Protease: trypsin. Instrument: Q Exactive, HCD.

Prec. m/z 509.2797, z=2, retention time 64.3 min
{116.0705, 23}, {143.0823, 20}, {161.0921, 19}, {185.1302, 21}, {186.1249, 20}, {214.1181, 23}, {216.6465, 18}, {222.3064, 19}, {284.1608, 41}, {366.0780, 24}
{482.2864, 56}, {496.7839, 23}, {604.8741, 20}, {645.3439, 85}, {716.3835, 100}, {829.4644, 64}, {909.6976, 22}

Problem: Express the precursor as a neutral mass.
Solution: Taking the proton mass 1.00728 off the m/z and then multiplying by 2 gives 1016.545 Da.

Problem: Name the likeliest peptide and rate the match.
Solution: {"STLAYGMLR[Label:13C(6)]": "very strong"}

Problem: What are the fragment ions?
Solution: 161.0921 = a2, 185.1302 = internal LA, 284.1608 = b3-18, 482.2864 = y4, 645.3439 = y5, 716.3835 = y6, 829.4644 = y7

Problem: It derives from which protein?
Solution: tRNA (guanine(6)-N(2))-methyltransferase THUMP3 (THUMPD3, Q9BV44), residues 305 to 313.

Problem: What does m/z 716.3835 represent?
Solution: Assignment for m/z 716.3835: y6, i.e. the last 6 residues (AYGMLR), charge 1+.

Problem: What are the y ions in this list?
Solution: y4, y5, y6 and y7.

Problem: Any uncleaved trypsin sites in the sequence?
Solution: No, none.